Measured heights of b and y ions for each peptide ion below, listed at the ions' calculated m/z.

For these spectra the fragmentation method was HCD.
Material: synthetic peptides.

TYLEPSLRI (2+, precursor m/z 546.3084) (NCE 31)
265.118 ... 49 b2
288.203 ... 1 y2
293.190 ... 9 y5^2+
378.202 ... 11 b3
401.287 ... 1 y3
488.319 ... 3 y4
507.245 ... 2 b4
585.372 ... 100 y5
714.414 ... 43 y6
827.499 ... 76 y7
990.562 ... 2 y8

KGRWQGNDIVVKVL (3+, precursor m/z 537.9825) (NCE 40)
132.102 ... 20 y1
231.170 ... 18 y2
264.656 ... 2 b4^2+
342.225 ... 4 b3
359.265 ... 11 y3
414.217 ... 5 b7^2+
458.334 ... 4 y4
471.731 ... 100 b8^2+
528.273 ... 44 b9^2+
557.402 ... 2 y5
577.807 ... 22 b10^2+
627.341 ... 4 b11^2+
656.363 ... 5 b5
713.384 ... 2 b6
827.427 ... 5 b7
942.454 ... 29 b8
1055.538 ... 9 b9
1154.607 ... 9 b10
1253.675 ... 4 b11

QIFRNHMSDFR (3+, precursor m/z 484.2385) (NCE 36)
175.119 ... 14 y1
322.187 ... 100 y2
396.677 ... 2 y6^2+
437.214 ... 4 y3
524.246 ... 20 y4
545.319 ... 3 b4
605.283 ... 8 y9^2+
655.287 ... 16 y5
659.362 ... 5 b5
661.825 ... 3 y10^2+
792.346 ... 3 y6
796.421 ... 3 b6
906.389 ... 2 y7

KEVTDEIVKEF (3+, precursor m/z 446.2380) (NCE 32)
166.086 ... 100 y1
258.145 ... 22 b2
295.129 ... 10 y2
357.213 ... 76 b3
423.224 ... 85 y3
458.261 ... 10 b4
522.292 ... 98 y4
573.288 ... 73 b5
635.376 ... 15 y5
702.330 ... 83 b6
815.415 ... 10 b7

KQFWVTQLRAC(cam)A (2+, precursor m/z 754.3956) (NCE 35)
250.086 ... 9 y2
257.161 ... 29 b2
321.123 ... 4 y3
404.229 ... 24 b3
477.224 ... 17 y4
590.308 ... 26 y5
594.338 ... 4 b9^2+
689.377 ... 9 b5
709.872 ... 3 b11^2+
718.366 ... 24 y6
790.425 ... 3 b6
819.414 ... 100 y7
918.483 ... 86 y8
1104.562 ... 80 y9
1251.630 ... 94 y10
1379.689 ... 26 y11

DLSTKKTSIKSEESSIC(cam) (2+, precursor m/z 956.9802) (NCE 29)
179.048 ... 43 y1
229.118 ... 18 b2
292.133 ... 18 y2
316.150 ... 6 b3
379.165 ... 3 y3
417.198 ... 5 b4
466.197 ... 5 y4
545.293 ... 3 b5
551.827 ... 3 b10^2+
595.239 ... 4 y5
595.343 ... 2 b11^2+
659.864 ... 7 b12^2+
673.388 ... 17 b6
724.386 ... 18 b13^2+
748.885 ... 6 y13^2+
767.902 ... 23 b14^2+
774.436 ... 13 b7
799.409 ... 6 y14^2+
811.418 ... 55 b15^2+
842.925 ... 14 y15^2+
861.468 ... 6 b8
867.960 ... 100 b16^2+
899.467 ... 18 y16^2+
939.409 ... 24 y8
974.552 ... 22 b9
1052.493 ... 3 y9
1102.647 ... 12 b10
1139.525 ... 8 y10
1189.679 ... 3 b11
1240.573 ... 18 y11
1318.721 ... 8 b12
1368.667 ... 14 y12
1447.764 ... 7 b13
1496.762 ... 3 y13
1534.796 ... 3 b14
1621.828 ... 3 b15
1734.912 ... 2 b16

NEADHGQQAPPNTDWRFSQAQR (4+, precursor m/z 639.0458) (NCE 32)
175.119 ... 6 y1
244.093 ... 7 b2
315.130 ... 1 b3
376.652 ... 3 b7^2+
440.681 ... 7 b8^2+
476.199 ... 2 b9^2+
502.580 ... 4 y12^3+
534.931 ... 30 y13^3+
539.781 ... 46 y8^2+
567.216 ... 2 b5
589.305 ... 2 y5
597.294 ... 1 y9^2+
624.237 ... 2 b6
647.818 ... 4 y10^2+
704.839 ... 8 y11^2+
708.675 ... 2 y18^3+
736.374 ... 3 y6
747.018 ... 1 y19^3+
752.296 ... 11 b7
753.366 ... 59 y12^2+
770.697 ... 5 y20^3+
801.892 ... 100 y13^2+
813.711 ... 2 y21^3+
837.411 ... 12 y14^2+
880.354 ... 9 b8
901.440 ... 4 y15^2+
951.391 ... 12 b9
993.980 ... 4 y17^2+
1078.554 ... 4 y8

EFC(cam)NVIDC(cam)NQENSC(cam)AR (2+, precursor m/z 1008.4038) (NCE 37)
175.119 ... 33 y1
246.156 ... 14 y2
277.118 ... 13 b2
406.187 ... 12 y3
437.149 ... 19 b3
493.219 ... 25 y4
607.262 ... 42 y5
650.260 ... 14 b5
736.304 ... 25 y6
864.363 ... 17 y7
978.406 ... 21 y8
1138.436 ... 71 y9
1253.463 ... 100 y10
1366.547 ... 81 y11
1465.616 ... 13 y12
1579.659 ... 9 y13

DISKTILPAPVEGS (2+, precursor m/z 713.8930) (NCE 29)
106.050 ... 9 y1
163.071 ... 6 y2
229.118 ... 11 b2
292.114 ... 18 y3
316.150 ... 3 b3
386.234 ... 2 b7^2+
391.182 ... 2 y4
434.761 ... 9 b8^2+
444.245 ... 6 b4
470.279 ... 9 b9^2+
488.235 ... 100 y5
518.805 ... 23 b10^2+
545.293 ... 8 b5
559.272 ... 8 y6
568.340 ... 3 b11^2+
656.325 ... 86 y7
658.377 ... 23 b6
661.372 ... 1 b13^2+
769.409 ... 25 y8
771.461 ... 58 b7
868.514 ... 4 b8
939.551 ... 82 b9
1036.604 ... 4 b10
1111.636 ... 2 y11
1135.672 ... 16 b11
1198.668 ... 5 y12
1264.715 ... 3 b12